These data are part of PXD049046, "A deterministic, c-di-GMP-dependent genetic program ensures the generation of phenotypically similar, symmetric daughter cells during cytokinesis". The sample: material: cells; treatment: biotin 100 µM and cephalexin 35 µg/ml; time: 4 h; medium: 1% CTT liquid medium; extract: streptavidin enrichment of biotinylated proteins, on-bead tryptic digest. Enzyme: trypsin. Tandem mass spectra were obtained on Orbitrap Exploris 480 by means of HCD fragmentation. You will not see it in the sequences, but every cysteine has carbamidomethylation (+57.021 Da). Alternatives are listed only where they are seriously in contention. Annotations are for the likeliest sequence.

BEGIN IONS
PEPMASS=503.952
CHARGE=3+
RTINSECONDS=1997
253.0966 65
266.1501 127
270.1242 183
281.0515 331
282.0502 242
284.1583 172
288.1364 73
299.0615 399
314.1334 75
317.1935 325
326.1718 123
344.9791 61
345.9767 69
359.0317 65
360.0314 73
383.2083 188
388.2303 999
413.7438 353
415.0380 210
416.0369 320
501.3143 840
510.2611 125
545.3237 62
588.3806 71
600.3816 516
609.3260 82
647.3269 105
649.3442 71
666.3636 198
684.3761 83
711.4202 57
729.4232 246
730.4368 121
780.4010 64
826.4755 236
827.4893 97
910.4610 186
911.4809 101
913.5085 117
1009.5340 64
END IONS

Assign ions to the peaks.
266.15 (internal PVS-H2O), 270.12 (b2-H2O), 284.16 (internal PVS), 288.14 (b2), 314.13 (internal SPE), 317.19 (y3), 326.17 (internal PEV), 383.21 (b3-H2O), 388.23 (y4), 413.74 (y8 2+), 501.31 (y5), 600.38 (y6), 609.33 (internal PVSPEV), 666.36 (b6-H2O), 684.38 (b6), 711.42 (y7-H2O), 729.42 (y7), 826.48 (y8), 910.46 (b8), 913.51 (y9), 1009.53 (b9)

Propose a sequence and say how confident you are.
WTLPVSPEVIAAAR
Assignment confidence: 0.99

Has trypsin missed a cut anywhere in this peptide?
None.